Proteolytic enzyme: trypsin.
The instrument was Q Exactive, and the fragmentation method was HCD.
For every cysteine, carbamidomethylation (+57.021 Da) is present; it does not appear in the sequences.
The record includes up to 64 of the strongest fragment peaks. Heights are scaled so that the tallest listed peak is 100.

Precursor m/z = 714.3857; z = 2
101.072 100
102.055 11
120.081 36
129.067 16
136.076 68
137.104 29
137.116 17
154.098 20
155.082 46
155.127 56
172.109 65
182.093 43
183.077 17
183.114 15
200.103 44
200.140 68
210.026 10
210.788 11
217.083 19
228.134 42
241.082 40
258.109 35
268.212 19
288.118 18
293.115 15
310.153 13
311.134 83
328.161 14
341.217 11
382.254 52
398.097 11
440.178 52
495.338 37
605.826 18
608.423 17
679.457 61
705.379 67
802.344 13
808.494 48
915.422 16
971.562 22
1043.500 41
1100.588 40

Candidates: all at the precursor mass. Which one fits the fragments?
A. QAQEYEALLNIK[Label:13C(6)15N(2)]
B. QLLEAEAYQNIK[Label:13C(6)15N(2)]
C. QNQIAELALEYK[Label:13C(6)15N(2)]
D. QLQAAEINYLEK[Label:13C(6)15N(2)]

A = QAQEYEALLNIK[Label:13C(6)15N(2)].

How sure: 0.99
Explained peaks: 101.07 a1, 102.06 immonium E, 136.08 immonium Y, 137.12 y1-H2O, 155.13 y1, 172.11 a2, 182.09 b2-H2O, 183.08 b2-NH3, 200.10 b2, 200.14 internal-LN-CO, 228.13 internal-LN, 258.11 internal-QE, 268.21 y2, 293.12 internal-EY, 310.15 b3-H2O, 311.13 b3-NH3, 328.16 b3, 341.22 internal-LLN, 382.25 y3, 440.18 b4-NH3, 495.34 y4, 605.83 y10-H2O^2, 608.42 y5, 679.46 y6, 705.38 precursor-H2O^2, 802.34 b7-H2O, 808.49 y7, 915.42 b8-H2O, 971.56 y8